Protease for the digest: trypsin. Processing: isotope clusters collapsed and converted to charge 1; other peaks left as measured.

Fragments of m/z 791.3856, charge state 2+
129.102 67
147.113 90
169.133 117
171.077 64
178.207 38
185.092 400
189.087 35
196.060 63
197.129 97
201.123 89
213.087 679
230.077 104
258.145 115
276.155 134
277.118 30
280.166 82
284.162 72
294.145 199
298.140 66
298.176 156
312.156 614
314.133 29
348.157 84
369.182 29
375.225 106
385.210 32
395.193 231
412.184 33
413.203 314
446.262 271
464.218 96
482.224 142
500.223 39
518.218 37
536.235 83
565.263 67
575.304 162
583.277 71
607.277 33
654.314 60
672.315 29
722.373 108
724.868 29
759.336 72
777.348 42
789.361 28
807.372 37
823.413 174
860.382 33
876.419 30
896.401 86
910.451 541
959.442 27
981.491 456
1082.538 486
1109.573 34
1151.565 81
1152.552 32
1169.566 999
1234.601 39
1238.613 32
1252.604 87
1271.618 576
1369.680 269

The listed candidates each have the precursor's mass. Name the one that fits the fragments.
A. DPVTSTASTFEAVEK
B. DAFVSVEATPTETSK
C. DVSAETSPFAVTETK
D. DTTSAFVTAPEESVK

Option A. Matched b and y ion counts: 16 for A, 1 for B, 1 for C and 1 for D.

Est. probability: 0.99
Marked peaks: 1169.566 y11+, 213.087 b2+, 312.156 b3+, 910.451 y8+, 1082.538 y10+, 981.491 y9+, 185.092 a2+, 413.203 b4+, 446.262 y4+, 1369.680 y13+, 395.193 b4-H2O+, 294.145 b3-H2O+, 823.413 y7+, 575.304 y5+, 298.176 PVT internal, 482.224 b5-H2O+, 276.155 y2+, 169.133 PV-CO internal, 258.145 y2-H2O+, 722.373 y6+, 375.225 y3+, 197.129 PV internal, 147.113 y1+, 201.123 VT internal, 1252.604 y12-H2O+, 348.157 FEA internal, 280.166 PVT-H2O internal, 1151.565 y11-H2O+, 284.162 a3+, 583.277 b6-H2O+, 129.102 y1-H2O+, 171.077 TS-H2O internal, 654.314 b7-H2O+, 189.087 TS internal, 385.210 a4+, 1152.552 y11-NH3+, 277.118 FE internal, 724.868 y14-H2O++, 672.315 b7+